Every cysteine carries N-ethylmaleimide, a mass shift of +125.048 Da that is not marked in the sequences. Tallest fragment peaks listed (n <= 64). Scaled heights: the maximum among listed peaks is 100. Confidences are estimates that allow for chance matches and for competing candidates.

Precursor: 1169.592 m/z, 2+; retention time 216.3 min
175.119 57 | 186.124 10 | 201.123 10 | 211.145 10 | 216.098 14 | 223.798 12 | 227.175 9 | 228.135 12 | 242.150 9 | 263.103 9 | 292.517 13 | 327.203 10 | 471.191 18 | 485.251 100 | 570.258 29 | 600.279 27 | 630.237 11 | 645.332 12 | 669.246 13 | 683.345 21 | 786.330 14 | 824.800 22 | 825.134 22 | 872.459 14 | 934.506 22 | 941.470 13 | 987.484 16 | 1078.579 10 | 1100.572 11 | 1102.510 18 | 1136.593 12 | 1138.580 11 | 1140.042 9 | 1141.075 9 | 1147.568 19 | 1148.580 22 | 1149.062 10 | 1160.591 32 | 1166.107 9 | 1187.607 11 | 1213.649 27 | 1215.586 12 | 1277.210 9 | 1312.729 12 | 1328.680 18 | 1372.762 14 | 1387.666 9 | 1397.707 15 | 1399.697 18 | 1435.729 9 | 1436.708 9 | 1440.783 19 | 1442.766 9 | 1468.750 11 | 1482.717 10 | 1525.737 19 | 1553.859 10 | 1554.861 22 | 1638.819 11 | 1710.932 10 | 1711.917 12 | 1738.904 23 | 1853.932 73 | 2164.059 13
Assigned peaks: 175.119 = y1 | 485.251 = y3 | 600.279 = y4 | 941.470 = y7 | 934.506 = y15 2+ | 471.191 = b3 | 570.258 = b4 | 683.345 = b5 | 1397.707 = b11 | 1738.904 = b14 | 1853.932 = b15 | 2164.059 = b17 | 1525.737 = y12-NH3 | 1638.819 = y13-NH3 | 1160.591 = precursor-H2O 2+ | 201.123 = int(IS) | 227.175 = int(LI) | 263.103 = int(DF)
Possible identities:
- CLEVLISTRQELVEDFYR	highly likely, 90%
PTMs: only the fixed ones; Formula: C104H164N26O33S; Calculated monoisotopic mass: 2337.1675 Da; Explained intensity: 45%; Cleavages seen: 7 of 17; Protein match: Cullin-associated NEDD8-dissociated protein 1 (Cand1, Q9VKY2); Protein positions: 352-369; Order taken from the database: C1-E3, I6-E11, L12-E14, F16-Y17

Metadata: Species sampled: Drosophila melanogaster. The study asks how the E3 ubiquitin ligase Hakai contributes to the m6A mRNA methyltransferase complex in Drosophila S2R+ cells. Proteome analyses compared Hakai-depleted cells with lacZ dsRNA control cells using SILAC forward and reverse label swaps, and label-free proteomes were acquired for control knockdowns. The sample: strain: S2R+; material: cells; genotype: control knockdown (lacZ dsRNA). The proteins underwent trypsin digestion. Fragment spectra were generated by HCD and measured on Q Exactive Plus.